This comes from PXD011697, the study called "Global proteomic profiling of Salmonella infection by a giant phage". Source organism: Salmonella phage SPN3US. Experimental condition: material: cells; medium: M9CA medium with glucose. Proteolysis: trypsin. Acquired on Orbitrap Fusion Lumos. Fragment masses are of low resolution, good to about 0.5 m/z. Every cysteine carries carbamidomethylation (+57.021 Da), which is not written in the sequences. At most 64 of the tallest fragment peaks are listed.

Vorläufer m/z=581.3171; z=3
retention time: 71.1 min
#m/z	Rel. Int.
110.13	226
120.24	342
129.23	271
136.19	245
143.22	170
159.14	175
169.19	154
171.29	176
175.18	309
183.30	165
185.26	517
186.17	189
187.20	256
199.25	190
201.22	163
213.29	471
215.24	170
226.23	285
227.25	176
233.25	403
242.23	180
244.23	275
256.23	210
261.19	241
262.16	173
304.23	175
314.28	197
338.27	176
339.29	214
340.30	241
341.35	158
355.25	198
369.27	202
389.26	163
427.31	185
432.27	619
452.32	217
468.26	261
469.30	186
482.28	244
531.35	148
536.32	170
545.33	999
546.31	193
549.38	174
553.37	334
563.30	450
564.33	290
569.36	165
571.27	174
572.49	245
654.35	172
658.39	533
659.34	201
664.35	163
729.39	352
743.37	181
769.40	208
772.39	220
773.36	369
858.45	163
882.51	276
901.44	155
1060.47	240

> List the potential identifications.
IVTPGTISDEALLQER - 99%

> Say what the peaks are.
y1: 175.18
y2: 304.23
y3: 432.27
y4: 545.33
y5: 658.39
y6: 729.39
y7: 858.45
y9: 1060.47
b2: 213.29
b3: 314.28
b5: 468.26
b6: 569.36
b8: 769.40
a2: 185.26
y4 isotope: 546.31
y5 isotope: 659.34

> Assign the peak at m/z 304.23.
The peak at m/z 304.23 is y2: the last 2 residues (ER), charge 1+.

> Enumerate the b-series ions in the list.
b2, b3, b5, b6 and b8.

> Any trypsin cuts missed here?
No missed sites.

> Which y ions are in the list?
y1, y2, y3, y4, y5, y6, y7 and y9.